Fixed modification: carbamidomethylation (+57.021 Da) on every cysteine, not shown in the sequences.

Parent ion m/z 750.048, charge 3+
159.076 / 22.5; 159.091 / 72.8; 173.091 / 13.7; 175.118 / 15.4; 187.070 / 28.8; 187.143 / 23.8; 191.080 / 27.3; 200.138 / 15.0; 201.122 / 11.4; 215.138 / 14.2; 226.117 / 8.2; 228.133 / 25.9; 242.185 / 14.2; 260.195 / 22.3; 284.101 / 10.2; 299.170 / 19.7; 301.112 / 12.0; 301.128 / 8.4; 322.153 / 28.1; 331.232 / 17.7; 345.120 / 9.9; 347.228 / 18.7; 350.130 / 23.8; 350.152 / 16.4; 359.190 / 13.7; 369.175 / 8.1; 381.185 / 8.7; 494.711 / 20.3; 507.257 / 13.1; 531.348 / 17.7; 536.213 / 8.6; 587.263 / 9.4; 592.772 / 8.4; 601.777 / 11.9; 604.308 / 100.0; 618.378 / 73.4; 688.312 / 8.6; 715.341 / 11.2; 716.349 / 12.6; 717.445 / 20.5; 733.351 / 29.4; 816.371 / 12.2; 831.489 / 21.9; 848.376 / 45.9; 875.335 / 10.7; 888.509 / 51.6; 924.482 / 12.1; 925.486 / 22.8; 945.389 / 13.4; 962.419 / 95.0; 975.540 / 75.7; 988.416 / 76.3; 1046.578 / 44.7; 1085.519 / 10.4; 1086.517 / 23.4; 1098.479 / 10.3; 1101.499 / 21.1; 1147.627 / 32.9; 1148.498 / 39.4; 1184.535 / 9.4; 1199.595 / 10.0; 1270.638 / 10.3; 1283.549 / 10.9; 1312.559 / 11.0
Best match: IKDDDTQGDITASGNVSSLAIK
ID confidence: 99%
Chemical formula: C93H158N26O38; Calculated mass: 2247.1230 Da; Backbone bonds with an ion: 15 of 21; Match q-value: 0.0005; Source protein: E3 SUMO-protein ligase RanBP2 (RANBP2, A0A671X3V7); Taxon: Sparus aurata; Neutral mass: 2247.122 Da; Residues the ladder does not order: I1-K2, G8-D9, S18-L19, I21-K22
Peaks accounted for: 242.185: b2 | 260.195: y2 | 301.112: internal-QGD | 331.232: y3 | 359.190: internal-SSLA | 494.711: b9^2 | 531.348: y5 | 587.263: b5 | 592.772: b11-H2O^2 | 601.777: b11^2 | 618.378: y6 | 688.312: b6 | 717.445: y7 | 816.371: b7 | 831.489: y8 | 888.509: y9 | 975.540: y10 | 988.416: b9 | 1046.578: y11 | 1101.499: b10 | 1147.627: y12 | 1184.535: b11-H2O

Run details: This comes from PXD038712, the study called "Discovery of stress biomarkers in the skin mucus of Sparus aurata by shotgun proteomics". Derived from Sparus aurata. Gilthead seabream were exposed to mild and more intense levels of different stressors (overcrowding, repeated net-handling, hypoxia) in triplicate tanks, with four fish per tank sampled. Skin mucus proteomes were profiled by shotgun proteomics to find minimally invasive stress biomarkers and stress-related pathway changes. Conditions of this sample: material: skin mucus; treatment: hypoxia. Proteins were cut into peptides with trypsin. The instrument was Q Exactive.